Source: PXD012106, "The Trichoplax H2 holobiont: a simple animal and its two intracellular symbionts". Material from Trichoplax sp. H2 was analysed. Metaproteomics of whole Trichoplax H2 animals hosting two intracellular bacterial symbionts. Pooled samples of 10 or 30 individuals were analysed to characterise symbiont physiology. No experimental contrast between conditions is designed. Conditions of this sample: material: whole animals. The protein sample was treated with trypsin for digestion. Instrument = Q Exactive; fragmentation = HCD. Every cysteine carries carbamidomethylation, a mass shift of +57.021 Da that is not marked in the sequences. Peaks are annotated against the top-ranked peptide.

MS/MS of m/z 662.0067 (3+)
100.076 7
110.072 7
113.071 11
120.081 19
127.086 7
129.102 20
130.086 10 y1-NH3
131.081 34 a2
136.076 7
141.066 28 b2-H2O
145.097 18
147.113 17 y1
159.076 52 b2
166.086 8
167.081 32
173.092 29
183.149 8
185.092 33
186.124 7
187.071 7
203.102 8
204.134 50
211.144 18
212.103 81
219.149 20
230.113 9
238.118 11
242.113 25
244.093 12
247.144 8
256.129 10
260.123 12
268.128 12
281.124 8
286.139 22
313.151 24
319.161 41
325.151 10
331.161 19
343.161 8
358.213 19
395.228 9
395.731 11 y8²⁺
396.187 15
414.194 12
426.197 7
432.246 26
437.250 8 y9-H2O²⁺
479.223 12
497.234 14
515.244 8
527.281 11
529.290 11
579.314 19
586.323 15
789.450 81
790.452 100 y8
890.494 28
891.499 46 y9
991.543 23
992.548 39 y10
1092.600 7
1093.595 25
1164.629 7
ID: GTSATSTPTTSTTTTSAIAVK (confidence 90%)
PTMs: none
Observed mass: 1982.998 Da
Residues the ladder does not order: G1-T2, S3-S11, T14-V20